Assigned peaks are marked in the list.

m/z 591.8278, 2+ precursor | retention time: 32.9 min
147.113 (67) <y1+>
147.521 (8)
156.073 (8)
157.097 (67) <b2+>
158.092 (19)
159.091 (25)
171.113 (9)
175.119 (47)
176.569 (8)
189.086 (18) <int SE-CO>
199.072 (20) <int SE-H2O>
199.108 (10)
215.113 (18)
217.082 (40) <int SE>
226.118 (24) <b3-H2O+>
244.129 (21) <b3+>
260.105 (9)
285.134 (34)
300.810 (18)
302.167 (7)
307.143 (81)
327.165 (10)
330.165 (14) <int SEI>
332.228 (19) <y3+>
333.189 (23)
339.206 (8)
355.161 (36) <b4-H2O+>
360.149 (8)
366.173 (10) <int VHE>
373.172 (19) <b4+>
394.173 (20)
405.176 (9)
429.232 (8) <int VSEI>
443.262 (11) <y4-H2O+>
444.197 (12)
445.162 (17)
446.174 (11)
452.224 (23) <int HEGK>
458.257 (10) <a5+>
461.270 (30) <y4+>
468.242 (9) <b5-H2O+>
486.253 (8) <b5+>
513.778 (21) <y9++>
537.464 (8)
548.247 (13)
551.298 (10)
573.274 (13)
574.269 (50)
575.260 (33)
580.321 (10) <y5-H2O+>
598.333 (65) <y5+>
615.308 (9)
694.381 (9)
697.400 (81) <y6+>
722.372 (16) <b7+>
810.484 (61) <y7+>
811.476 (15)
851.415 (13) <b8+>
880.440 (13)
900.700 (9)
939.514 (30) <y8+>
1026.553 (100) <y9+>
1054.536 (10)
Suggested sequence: GVSEIVHEGKK
Probability: 0.99
PTMs: none; Calculated mass: 1181.6404 Da; Precursor error: +0.5 ppm; Intensity explained: 58%; Protein match: Fatty acid-binding protein, liver (Fabp1, P02692); Residues: 37-47; Organism: Rattus norvegicus; Order not shown by the fragments: G1-V2, G9-K10

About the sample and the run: Organism of origin: Rattus norvegicus. The sample: strain: Sprague-Dawley; material: liver; treatment: disulfiram; dose: 100 mg/kg body weight; medium: standard diet; time: 12 weeks. The sample was digested using trypsin. Acquisition details: instrument Q Exactive, fragmentation HCD.